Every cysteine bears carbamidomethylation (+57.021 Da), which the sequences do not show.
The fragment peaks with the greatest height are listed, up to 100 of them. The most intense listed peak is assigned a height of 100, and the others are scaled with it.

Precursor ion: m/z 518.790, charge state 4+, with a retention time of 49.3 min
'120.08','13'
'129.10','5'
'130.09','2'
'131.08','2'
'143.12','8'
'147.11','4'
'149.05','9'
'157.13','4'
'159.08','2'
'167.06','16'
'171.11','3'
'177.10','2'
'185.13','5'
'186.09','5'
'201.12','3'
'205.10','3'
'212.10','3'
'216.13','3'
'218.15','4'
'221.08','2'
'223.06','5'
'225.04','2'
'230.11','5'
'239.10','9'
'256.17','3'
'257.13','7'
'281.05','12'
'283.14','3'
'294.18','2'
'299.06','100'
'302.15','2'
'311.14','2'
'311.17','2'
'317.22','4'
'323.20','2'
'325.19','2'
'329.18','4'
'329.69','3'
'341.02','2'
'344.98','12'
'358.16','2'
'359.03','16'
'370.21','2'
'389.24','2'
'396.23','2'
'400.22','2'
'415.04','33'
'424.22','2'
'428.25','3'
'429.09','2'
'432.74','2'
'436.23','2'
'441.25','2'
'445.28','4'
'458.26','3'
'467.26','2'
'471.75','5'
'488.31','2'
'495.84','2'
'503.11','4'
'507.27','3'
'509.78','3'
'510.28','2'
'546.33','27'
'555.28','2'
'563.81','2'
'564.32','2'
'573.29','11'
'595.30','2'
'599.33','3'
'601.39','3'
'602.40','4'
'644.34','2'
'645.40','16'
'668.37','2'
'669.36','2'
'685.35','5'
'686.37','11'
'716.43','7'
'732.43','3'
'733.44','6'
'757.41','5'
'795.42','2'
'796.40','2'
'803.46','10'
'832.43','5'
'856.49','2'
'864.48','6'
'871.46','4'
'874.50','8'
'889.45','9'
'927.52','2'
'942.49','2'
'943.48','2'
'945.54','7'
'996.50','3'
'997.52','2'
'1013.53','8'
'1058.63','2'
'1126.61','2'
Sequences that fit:
#1 SKLEDIANAALAASAVTQVAK at M+1, 90%
Mods: none
Chemical formula: C89H155N25O31
Cleavages seen: 18 of 20
Taxon: Homo sapiens
Order not fixed by the main ion series: S1-K2, L3-E4
Peaks accounted for: 129.10 = y1-H2O, 130.09 = y1-NH3, 147.11 = y1, 201.12 = y2-NH3, 212.10 = int. AAS-H2O, 216.13 = b2, 218.15 = y2, 230.11 = int. AAS, 256.17 = int. AAL, 257.13 = int. ANA, 311.17 = int. VTQ-H2O, 317.22 = y3, 323.20 = y6(2+), 329.18 = int. VTQ, 358.16 = int. LED, 370.21 = int. IANA, 400.22 = int. AVTQ, 428.25 = y4-NH3, 436.23 = b8(2+), 445.28 = y4, 458.26 = b4, 471.75 = b9(2+), 507.27 = b10(2+), 546.33 = y5, 555.28 = b5-H2O, 563.81 = b11(2+), 573.29 = b5, 599.33 = b12(2+), 645.40 = y6, 668.37 = b6-H2O, 669.36 = b14-H2O(2+), 686.37 = b6, 716.43 = y7, 757.41 = b7, 803.46 = y8, 856.49 = y9-H2O, 871.46 = b8, 874.50 = y9, 927.52 = y10-H2O, 942.49 = b9, 945.54 = y10, 996.50 = b10-NH3, 1013.53 = b10, 1058.63 = y11, 1126.61 = b11
Looks chimeric with: GLMMLVLEK [z=2] - 171.11 = b2, 302.15 = b3, 389.24 = y3, 488.31 = y4, 601.39 = y5, 732.43 = y6

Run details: The origin of the sample is Homo sapiens. enzyme=trypsin. Fragmentation: HCD.